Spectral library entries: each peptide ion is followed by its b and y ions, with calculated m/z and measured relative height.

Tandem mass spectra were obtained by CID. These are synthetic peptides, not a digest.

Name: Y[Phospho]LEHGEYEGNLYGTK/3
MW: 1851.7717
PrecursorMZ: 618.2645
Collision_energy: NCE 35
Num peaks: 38
234.626 2 y4 2+
248.160 6 y2
291.168 2 y5 2+
305.182 17 y3
312.115 1 b4 2+
340.626 3 b5 2+
348.190 3 y6 2+
357.121 12 b2
376.701 14 y7 2+
405.147 7 b6 2+
441.222 7 y8 2+
468.245 45 y4
486.164 3 b3
486.679 31 b7 2+
522.753 25 y9 2+
551.200 100 b8 2+
579.711 38 b9 2+
581.329 21 y5
587.275 9 y10 2+
623.223 3 b4
636.732 16 b10 2+
680.244 4 b5
684.315 19 y12 2+
693.274 52 b11 2+
695.372 23 y6
748.836 10 y13 2+
752.394 83 y7
774.806 23 b12 2+
803.317 14 b13 2+
805.378 3 y14 2+
809.287 50 b6
853.840 10 b14 2+
881.436 20 y8
972.350 27 b7
1044.500 2 y9
1101.392 9 b8
1158.414 2 b9
1272.457 3 b10

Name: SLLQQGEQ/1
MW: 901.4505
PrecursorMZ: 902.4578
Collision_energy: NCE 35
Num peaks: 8
314.207 3 b3
442.266 7 b4
461.199 37 y4
570.325 32 b5
589.258 39 y5
627.346 16 b6
702.342 45 y6
756.389 100 b7

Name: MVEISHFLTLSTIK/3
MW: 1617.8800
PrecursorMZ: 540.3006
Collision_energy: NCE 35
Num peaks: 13
231.116 7 b2
360.159 2 b3
422.705 1 b7 2+
448.277 1 y4
479.247 1 b8 2+
530.313 2 y9 2+
561.361 1 y5
573.830 5 y10 2+
630.372 11 y11 2+
662.408 5 y6
694.893 100 y12 2+
744.427 29 y13 2+
775.492 1 y7

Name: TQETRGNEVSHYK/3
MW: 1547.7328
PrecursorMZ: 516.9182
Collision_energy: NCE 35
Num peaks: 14
230.114 12 b2
310.176 2 y2
359.156 2 b3
438.714 3 y7 2+
458.710 5 b8 2+
508.244 5 b9 2+
534.267 7 y4
595.799 14 y10 2+
620.289 2 b11 2+
633.336 5 y5
660.321 100 y11 2+
701.821 3 b12 2+
724.350 5 y12 2+
762.378 1 y6

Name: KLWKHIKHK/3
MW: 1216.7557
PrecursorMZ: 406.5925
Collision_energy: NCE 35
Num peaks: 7
331.708 22 y5 2+
467.803 13 b7 2+
488.796 22 y7 2+
525.351 4 y4
536.332 100 b8 2+
545.338 74 y8 2+
556.361 22 b4

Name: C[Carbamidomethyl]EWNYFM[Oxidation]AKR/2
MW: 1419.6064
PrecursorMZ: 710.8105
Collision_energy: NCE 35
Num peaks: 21
290.081 38 b2
303.214 5 y2
334.681 1 y5 2+
374.251 14 y3
416.213 3 y6 2+
473.234 4 y7 2+
476.160 32 b3
521.286 27 y4
566.274 100 y8 2+
590.203 10 b4
623.755 12 b9 2+
630.795 14 y9 2+
668.355 74 y5
753.266 18 b5
831.418 47 y6
900.334 10 b6
945.461 78 y7
1047.370 11 b7
1118.407 7 b8
1131.540 60 y8
1246.502 11 b9